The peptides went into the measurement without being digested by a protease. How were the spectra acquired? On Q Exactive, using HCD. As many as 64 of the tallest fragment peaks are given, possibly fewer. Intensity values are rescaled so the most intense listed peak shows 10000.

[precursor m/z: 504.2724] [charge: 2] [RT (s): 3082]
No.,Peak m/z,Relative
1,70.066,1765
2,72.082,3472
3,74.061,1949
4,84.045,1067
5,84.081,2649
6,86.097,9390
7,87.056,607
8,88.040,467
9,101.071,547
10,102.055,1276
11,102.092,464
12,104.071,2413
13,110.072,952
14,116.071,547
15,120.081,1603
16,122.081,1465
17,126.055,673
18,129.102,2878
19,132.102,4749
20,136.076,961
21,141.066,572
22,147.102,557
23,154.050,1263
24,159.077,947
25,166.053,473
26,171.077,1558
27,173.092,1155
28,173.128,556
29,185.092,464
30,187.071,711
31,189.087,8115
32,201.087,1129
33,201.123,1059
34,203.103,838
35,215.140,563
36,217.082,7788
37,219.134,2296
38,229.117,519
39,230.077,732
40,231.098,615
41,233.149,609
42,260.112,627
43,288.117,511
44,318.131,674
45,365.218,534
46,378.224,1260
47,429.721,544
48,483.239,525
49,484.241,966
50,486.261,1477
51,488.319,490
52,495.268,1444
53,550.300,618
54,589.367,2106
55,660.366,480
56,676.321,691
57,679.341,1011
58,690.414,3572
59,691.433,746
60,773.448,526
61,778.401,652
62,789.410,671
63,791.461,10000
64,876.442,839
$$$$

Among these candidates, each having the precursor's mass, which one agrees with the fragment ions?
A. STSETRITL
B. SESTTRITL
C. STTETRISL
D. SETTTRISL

Option D: SETTTRISL.

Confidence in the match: very high
Peak labels: y7 = 791.461, L/I immonium = 86.097, a2 = 189.087, b2 = 217.082, y1 = 132.102, y6 = 690.414, y2 = 219.134, y5 = 589.367, T immonium = 74.061, parent-18^2+ = 495.268, E immonium = 102.055, E-18 immonium = 84.045, y2-18 = 201.123, b8 = 876.442, int TT = 203.103, b6 = 676.321, b3 = 318.131, b7 = 789.410, int ET = 231.098, b8-18^2+ = 429.721, y7-18 = 773.448, y4 = 488.319, int TT-18 = 185.092